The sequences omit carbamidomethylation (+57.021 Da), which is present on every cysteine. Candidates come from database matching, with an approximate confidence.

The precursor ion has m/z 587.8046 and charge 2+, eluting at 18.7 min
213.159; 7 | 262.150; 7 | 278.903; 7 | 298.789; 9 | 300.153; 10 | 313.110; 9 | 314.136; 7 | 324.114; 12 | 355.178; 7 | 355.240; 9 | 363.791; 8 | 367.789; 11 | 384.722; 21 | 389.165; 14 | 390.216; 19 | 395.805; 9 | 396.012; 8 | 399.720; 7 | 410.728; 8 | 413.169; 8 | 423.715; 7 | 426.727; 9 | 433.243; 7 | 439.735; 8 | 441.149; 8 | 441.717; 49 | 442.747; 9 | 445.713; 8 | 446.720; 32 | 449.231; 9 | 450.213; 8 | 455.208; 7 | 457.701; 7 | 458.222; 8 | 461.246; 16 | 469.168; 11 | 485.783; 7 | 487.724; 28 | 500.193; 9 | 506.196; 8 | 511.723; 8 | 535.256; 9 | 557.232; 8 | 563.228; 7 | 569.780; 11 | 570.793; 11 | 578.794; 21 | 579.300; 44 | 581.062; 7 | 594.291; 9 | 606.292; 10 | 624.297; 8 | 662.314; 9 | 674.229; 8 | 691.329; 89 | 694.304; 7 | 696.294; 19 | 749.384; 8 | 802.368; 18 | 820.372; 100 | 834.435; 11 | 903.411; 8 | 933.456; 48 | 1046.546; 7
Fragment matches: 390.216 -> y3, 461.246 -> y4, 691.329 -> y6, 820.372 -> y7, 933.456 -> y8, 1046.546 -> y9, 355.240 -> b3, 802.368 -> y7-H2O, 458.222 -> y8-H2O^2, 578.794 -> p-H2O^2, 579.300 -> p-NH3^2, 389.165 -> TEAS internal
Candidate: QLIETEASQR - near certain
Modified residues: none; Mass error: -3.7 ppm; Share of listed intensity explained: 42%; Cleavages seen: 6 of 9; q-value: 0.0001; Species: Bos taurus; Observed mass: 1173.595 Da; Order not shown by the fragments: T5-E6, S8-R10

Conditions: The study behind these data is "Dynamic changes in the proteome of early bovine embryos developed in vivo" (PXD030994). Taxon: Bos taurus. Recorded for this sample: strain: Holstein (donor dams); material: pooled embryos; setting: developed in vivo; time: blastocyst. Enzyme: trypsin. Recorded on timsTOF Pro.